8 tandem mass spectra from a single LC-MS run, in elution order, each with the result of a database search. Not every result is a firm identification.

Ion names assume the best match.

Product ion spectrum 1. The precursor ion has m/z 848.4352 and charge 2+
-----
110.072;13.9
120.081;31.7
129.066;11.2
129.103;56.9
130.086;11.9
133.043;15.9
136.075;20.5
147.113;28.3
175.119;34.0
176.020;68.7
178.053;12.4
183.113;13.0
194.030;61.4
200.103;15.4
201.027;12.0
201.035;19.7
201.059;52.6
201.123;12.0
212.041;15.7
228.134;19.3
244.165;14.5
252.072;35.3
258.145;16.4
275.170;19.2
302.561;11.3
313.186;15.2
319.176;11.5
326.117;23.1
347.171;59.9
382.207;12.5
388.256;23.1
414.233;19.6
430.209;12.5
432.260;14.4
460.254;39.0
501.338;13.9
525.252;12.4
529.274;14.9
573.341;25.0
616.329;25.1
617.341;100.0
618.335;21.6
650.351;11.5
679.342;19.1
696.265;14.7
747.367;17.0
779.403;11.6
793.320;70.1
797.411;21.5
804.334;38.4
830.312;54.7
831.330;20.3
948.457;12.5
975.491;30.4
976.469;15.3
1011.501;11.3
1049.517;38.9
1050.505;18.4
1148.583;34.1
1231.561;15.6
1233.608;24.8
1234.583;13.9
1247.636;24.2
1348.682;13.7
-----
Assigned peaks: 147.113 is y1 +K; 948.457 is y8; 1049.517 is y9 +T; 525.252 is y9²⁺; 1148.583 is y10 +V; 1348.682 is y12 +TV; 129.066 is b2 +AG; 200.103 is b3 +A; 347.171 is b4 +F; 1247.636 is b12; 129.103 is y1-H2O; 130.086 is y1-NH3; 201.123 is y2-NH3; 430.209 is b5-H2O; 529.274 is b6-H2O; 319.176 is a4; 120.081 is imm F
Candidates, best first:
1) AGAFTVVTENKEETAK at M+1 [99%]

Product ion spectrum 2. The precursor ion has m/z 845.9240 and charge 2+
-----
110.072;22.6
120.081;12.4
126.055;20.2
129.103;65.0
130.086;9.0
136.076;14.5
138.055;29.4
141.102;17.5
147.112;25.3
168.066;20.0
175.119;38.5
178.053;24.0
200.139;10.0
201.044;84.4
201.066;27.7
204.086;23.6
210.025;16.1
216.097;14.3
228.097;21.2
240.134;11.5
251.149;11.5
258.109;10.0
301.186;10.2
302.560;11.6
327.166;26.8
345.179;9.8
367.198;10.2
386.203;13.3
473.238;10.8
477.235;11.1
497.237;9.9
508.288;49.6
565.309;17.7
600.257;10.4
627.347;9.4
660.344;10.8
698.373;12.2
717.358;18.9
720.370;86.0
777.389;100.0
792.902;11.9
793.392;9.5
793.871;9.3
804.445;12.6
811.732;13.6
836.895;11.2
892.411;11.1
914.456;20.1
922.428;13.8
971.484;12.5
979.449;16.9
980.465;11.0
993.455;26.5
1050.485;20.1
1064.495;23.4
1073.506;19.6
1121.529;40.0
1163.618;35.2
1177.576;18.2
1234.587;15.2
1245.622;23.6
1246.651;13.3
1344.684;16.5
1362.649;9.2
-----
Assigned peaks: 175.119 is y1 +R; 508.288 is y4 +YGL; 720.370 is y6 +PD; 922.428 is y8 +SD; 993.455 is y9 +A; 497.237 is y9²⁺; 1064.495 is y10 +A; 1177.576 is y11 +L; 200.139 is b2 +KA; 386.203 is b3 +E(cam); 627.347 is b5 +QL; 698.373 is b6 +A; 971.484 is b9 +ASD; 477.235 is b9-H2O²⁺; 136.076 is imm Y
Candidates, best first:
1) KAE(cam)QLAASDPDYGLR [60%]
2) KAEQLAASDPD(cam)YGLR [5%]

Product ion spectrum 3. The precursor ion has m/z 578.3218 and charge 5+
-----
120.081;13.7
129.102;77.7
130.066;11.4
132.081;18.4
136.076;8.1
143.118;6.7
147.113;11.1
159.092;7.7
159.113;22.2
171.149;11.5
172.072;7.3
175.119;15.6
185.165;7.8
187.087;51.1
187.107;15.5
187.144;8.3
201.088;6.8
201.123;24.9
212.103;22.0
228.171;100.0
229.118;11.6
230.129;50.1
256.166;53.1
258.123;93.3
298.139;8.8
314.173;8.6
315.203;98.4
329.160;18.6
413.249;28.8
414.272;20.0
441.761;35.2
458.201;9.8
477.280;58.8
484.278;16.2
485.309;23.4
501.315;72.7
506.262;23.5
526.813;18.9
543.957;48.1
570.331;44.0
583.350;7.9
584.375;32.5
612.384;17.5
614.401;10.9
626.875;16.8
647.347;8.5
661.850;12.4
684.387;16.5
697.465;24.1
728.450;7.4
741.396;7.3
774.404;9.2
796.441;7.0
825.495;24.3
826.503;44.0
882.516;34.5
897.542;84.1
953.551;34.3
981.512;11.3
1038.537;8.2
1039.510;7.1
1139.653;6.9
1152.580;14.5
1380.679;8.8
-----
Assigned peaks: 175.119 is y1 +R; 501.315 is y4 +PTK; 614.401 is y5 +I; 825.495 is y7 +PN; 413.249 is y7²⁺; 882.516 is y8 +G; 441.761 is y8²⁺; 953.551 is y9 +A; 477.280 is y9²⁺; 526.813 is y10²⁺ +V; 1139.653 is y11 +S; 570.331 is y11²⁺; 626.875 is y12²⁺ +I; 684.387 is y13²⁺ +D; 256.166 is b2 +(cam)-VV; 612.384 is b5 +ISR; 647.347 is b13²⁺; 129.102 is a1; 228.171 is a2; 159.113 is int(SV-CO); 172.072 is int(GN); 187.107 is int(SV); 201.123 is int(IS); 212.103 is int(PN); 229.118 is int(LD)
Candidates, best first:
1) (cam)-VVISRPTGPSGQGNLDISVAGPNIPTKR [70%]

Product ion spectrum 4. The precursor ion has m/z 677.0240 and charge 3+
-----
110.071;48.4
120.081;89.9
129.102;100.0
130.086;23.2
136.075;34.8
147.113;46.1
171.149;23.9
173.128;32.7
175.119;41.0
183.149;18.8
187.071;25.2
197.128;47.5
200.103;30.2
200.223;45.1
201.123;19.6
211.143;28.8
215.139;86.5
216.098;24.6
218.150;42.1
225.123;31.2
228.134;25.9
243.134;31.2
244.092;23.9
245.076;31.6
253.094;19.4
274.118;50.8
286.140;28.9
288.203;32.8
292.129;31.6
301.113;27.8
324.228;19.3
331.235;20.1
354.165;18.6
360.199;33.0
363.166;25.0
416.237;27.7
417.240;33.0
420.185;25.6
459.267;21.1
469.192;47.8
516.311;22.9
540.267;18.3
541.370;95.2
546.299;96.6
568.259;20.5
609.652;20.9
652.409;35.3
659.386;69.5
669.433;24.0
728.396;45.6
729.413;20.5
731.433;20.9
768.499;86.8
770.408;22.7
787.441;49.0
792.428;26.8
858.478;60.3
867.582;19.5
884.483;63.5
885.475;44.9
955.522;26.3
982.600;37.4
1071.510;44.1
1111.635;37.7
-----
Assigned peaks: 175.119 is y1 +R; 360.199 is y3 +GQ; 459.267 is y4 +V; 546.299 is y5 +S; 659.386 is y6 +L; 787.441 is y7 +Q; 858.478 is y8 +A; 187.071 is b2 +GE; 286.140 is b3 +V; 1071.510 is b10; 228.134 is int(GVA)
Candidates, best first:
1) GEVIKGWDEGVAQLSVGQR at M+1 [99%]

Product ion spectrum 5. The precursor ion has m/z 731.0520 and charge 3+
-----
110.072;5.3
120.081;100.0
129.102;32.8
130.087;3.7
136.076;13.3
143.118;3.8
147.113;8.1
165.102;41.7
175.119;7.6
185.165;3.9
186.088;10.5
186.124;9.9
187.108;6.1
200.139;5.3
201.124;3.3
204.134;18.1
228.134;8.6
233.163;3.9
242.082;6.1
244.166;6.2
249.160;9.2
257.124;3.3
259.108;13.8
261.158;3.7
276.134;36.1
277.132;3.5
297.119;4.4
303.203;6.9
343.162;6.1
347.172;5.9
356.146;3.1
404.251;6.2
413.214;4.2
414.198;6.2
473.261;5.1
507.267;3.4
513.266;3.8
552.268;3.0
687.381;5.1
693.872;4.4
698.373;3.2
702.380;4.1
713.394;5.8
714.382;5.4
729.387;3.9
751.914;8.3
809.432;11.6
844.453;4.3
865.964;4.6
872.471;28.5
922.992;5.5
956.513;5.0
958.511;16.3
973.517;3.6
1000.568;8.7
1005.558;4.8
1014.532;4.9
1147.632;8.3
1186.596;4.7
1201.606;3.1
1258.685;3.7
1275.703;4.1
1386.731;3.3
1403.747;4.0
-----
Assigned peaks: none made
Candidates, best first: no confident match

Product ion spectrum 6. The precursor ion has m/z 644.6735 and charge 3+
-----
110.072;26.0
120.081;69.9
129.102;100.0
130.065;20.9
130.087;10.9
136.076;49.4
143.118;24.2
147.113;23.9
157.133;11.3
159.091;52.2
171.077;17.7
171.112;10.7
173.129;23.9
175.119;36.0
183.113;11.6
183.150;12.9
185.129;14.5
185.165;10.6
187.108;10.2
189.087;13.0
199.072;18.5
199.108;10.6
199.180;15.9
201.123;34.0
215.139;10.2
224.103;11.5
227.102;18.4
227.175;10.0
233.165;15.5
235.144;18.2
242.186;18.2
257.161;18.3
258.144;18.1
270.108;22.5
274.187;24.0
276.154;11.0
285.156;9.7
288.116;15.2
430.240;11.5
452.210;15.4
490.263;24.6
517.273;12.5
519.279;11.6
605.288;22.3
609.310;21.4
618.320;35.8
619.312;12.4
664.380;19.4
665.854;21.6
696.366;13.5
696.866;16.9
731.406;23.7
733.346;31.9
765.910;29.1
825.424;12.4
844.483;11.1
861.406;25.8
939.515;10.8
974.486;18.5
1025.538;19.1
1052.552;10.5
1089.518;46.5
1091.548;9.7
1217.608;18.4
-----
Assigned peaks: 175.119 is y1 +R; 274.187 is y2 +V; 490.263 is y4 +SE; 605.288 is y5 +D; 733.346 is y6 +Q; 861.406 is y7 +Q; 974.486 is y8 +I; 1089.518 is y9 +D; 1217.608 is y10 +K; 609.310 is y10²⁺; 665.854 is y11²⁺ +L; 765.910 is y13²⁺ +SI; 288.116 is b3 +ESA; 257.161 is y2-NH3; 199.072 is b2-H2O; 270.108 is b3-H2O; 939.515 is b9-H2O; 189.087 is a2
Candidates, best first:
1) ESALSILKDIQQDSEVR at M+1 [99%]

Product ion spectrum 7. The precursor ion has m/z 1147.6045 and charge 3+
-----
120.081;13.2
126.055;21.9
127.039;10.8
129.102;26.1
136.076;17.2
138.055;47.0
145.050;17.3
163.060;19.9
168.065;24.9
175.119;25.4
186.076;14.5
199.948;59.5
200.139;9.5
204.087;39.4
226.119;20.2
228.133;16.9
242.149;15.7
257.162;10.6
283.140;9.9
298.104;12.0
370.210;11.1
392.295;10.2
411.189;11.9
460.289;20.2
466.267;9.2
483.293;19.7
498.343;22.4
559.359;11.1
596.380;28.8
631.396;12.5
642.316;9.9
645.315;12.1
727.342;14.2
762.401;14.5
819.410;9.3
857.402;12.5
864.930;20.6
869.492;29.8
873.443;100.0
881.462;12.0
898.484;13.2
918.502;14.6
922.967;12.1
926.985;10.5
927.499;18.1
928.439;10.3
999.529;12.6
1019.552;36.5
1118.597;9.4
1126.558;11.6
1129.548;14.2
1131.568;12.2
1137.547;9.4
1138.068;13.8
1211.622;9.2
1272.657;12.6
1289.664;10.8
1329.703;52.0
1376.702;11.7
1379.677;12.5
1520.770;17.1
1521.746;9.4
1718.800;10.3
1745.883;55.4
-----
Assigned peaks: 175.119 is y1 +R; 460.289 is y4 +TAL; 559.359 is y5 +V; 918.502 is y9; 1019.552 is y10 +T; 1118.597 is y11 +V; 1289.664 is y13 +GN; 1376.702 is y14 +S; 1520.770 is y16 +GS; 1745.883 is y18 +PQ; 873.443 is y18²⁺; 922.967 is y19²⁺ +V; 242.149 is b3 +AGI; 370.210 is b4 +Q; 483.293 is b5 +L; 596.380 is b6 +L; 898.484 is b9 +SQS; 1211.622 is b12 +PSE; 1272.657 is y13-NH3; 864.930 is y18-NH3²⁺; 466.267 is b5-NH3; 881.462 is b9-NH3; 283.140 is int(PQG)
Candidates, best first:
1) AGIQLLSQSPSELQAAVPQGSSGNVTNSSAVTALR at M+2 [99%]

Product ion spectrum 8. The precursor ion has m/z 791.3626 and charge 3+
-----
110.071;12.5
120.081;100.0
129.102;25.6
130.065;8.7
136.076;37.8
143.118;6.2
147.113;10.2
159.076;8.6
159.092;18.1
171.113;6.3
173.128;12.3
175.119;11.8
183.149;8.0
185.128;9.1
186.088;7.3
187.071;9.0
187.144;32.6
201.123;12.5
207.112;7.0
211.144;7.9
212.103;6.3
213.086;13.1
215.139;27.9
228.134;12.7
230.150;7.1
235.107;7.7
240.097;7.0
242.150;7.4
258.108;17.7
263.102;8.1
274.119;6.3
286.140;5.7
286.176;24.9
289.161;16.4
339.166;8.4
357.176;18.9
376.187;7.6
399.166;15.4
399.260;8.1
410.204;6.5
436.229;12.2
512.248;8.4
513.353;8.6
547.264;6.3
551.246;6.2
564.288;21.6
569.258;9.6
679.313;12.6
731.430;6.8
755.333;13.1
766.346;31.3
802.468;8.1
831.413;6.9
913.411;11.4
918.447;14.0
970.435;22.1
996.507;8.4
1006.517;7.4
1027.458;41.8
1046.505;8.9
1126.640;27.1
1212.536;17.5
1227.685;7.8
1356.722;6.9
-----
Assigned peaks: 175.119 is y1 +R; 289.161 is y3 +GG; 436.229 is y4 +F; 564.288 is y5 +Q; 679.313 is y6 +D; 766.346 is y7 +S; 913.411 is y8 +F; 970.435 is y9 +G; 1027.458 is y10 +G; 1212.536 is y12 +GQ; 258.108 is b2 +QE; 357.176 is b3 +V; 569.258 is b5 +PD; 755.333 is b6 +W; 547.264 is y5-NH3; 240.097 is b2-H2O; 339.166 is b3-H2O; 551.246 is b5-H2O; 143.118 is int(LG-CO); 171.113 is int(LG); 186.088 is int(GQ); 207.112 is int(SF-CO); 213.086 is int(PD); 235.107 is int(SF); 399.166 is int(PDW); 512.248 is int(PDWL); 120.081 is imm F; 159.092 is imm W
Candidates, best first:
1) QEVPDWLGSFGQGGFSDQFGGR at M+1 [99%]

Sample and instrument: Derived from Tenebrio molitor. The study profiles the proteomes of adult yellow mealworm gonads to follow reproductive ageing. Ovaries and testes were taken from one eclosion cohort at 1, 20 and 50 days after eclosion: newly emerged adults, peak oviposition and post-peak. Gonad proteins digested to peptides; EASY-nLC 1200 with C18 trap and 15 cm analytical column, 120-min gradient, Q Exactive HF, data-dependent acquisition. The sample: material: ovary; time: 1 days post-eclosion. Proteins were cut into peptides with trypsin. Measured on Q Exactive HF (HCD).